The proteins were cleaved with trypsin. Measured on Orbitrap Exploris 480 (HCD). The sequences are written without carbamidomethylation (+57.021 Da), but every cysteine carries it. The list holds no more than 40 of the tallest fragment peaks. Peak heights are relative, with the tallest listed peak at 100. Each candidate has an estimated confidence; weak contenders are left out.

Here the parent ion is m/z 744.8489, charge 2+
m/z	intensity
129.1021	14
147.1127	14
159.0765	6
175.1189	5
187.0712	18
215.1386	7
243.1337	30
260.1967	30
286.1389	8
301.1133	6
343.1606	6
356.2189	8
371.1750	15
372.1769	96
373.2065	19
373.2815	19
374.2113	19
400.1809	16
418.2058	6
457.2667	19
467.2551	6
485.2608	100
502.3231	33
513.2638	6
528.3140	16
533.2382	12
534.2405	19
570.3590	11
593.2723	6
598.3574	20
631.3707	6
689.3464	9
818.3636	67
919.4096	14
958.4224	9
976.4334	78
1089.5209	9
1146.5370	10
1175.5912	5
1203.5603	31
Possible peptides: {"DAVGGIGTPTSDNER": 0.99}
Modifications: none
Theoretical neutral mass: 1487.6852 Da
Precursor error: -1.3 ppm
Matched intensity: 36%
Precursor neutral mass: 1487.683 Da
Order taken from the database: D1-A2, P9-D12, N13-E14
Interpreted peaks: 175.1189 = y1 +R, 418.2058 = y3 +NE, 818.3636 = y7, 919.4096 = y8 +T, 976.4334 = y9 +G, 1089.5209 = y10 +I, 1146.5370 = y11 +G, 1203.5603 = y12 +G, 187.0712 = b2 +DA, 286.1389 = b3 +V, 343.1606 = b4 +G, 400.1809 = b5 +G, 513.2638 = b6 +I, 958.4224 = y9-H2O, 593.2723 = y12-H2O^2+, 159.0765 = a2